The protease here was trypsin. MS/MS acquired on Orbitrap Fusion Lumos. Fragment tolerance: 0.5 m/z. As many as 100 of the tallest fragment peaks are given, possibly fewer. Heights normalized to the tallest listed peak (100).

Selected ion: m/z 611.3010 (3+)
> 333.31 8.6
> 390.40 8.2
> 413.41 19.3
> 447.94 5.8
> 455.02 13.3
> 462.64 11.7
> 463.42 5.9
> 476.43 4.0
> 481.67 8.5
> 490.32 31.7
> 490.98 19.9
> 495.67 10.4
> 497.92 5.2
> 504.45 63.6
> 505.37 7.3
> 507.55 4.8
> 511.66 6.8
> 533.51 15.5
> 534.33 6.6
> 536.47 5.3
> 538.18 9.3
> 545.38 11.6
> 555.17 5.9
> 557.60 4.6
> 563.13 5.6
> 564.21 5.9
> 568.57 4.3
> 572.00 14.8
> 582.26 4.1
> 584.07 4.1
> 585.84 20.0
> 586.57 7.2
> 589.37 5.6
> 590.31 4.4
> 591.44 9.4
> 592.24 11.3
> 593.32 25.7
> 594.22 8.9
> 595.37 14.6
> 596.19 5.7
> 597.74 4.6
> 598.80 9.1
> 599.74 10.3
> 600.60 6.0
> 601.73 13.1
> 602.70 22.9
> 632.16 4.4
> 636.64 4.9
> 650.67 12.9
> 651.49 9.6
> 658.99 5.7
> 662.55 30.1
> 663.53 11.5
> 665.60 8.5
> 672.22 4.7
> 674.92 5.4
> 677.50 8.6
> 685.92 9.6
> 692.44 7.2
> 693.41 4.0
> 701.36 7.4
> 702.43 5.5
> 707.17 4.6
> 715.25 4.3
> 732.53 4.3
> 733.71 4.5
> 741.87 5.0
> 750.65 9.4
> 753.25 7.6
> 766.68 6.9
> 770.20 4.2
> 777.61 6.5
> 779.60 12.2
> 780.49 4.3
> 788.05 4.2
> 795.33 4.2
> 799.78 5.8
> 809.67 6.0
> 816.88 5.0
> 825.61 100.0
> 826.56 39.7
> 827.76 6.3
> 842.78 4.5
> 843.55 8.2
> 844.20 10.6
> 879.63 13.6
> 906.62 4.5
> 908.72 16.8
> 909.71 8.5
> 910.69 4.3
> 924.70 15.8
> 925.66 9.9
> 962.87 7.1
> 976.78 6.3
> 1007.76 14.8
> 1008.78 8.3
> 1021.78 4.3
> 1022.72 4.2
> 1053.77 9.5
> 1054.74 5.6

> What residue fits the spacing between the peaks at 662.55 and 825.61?
The gap is 163.06, which matches tyrosine (Y), residue mass 163.06.

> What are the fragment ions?
333.31,y2
390.40,b6(2+)
413.41,y6(2+)
455.02,b7(2+)
495.67,b8-H2O(2+)
504.45,b8(2+) or b4
533.51,y4
534.33,y4 iso1
591.44,y9(2+)
650.67,b10(2+)
662.55,y5
663.53,y5 iso1
750.65,b12(2+)
779.60,b6
780.49,b6 iso1
825.61,y6
826.56,y6 iso1
908.72,b7
909.71,b7 iso1
924.70,y7
925.66,y7 iso1
1007.76,b8
1008.78,b8 iso1
1053.77,y8
1054.74,y8 iso1

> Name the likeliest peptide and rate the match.
FKDIFQEVYEAEWK
Conf.: 99%

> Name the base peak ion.
m/z 825.61 represents y6, namely the last 6 residues (YEAEWK), charge 1+.

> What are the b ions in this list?
b6, b7, b8, b10 and b12.

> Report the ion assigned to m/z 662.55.
m/z 662.55, ion y5, the last 5 residues (EAEWK), charge 1+.